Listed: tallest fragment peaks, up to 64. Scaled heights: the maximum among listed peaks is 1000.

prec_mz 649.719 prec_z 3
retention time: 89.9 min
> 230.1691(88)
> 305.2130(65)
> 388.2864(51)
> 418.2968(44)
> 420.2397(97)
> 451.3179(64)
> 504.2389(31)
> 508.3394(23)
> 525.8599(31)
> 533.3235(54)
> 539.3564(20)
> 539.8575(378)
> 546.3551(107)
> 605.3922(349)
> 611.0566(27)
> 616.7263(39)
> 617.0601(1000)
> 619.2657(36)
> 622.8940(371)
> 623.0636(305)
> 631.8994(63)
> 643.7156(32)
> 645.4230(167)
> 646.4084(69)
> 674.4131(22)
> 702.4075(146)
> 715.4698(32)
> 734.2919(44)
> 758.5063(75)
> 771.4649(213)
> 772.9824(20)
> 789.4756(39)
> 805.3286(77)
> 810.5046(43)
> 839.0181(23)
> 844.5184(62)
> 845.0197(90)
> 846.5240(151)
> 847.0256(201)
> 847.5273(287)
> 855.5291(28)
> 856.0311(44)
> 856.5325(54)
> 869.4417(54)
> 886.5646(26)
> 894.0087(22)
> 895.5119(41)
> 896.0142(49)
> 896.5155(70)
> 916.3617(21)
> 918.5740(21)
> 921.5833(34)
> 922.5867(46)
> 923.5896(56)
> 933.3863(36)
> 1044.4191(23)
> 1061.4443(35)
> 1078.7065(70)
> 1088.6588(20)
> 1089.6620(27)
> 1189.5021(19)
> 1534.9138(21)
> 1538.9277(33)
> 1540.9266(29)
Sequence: [TMTpro]-DILK[TMTpro]PS[Phospho]PGK[TMTpro] - confident, 99%
Calculated mass: 1946.1424 Da
Observed mass: 1946.135 Da
Residues whose order the peaks leave open: P5-S6
Labelled peaks:
precursor-H3PO4^3+: 617.06
b4^2+: 539.86
b6-H3PO4^2+: 622.89
y3: 605.39
y5-H3PO4: 771.46
b1: 420.24
b4: 1078.71
b3: 646.41
tag ion: 305.21
y1: 451.32
b2: 533.32
y5: 869.44
y8-H3PO4^2+: 715.47
precursor-H2O^3+: 643.72
y2: 508.34
y4-H3PO4: 674.41

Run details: Digested with trypsin. Fragmentation: HCD.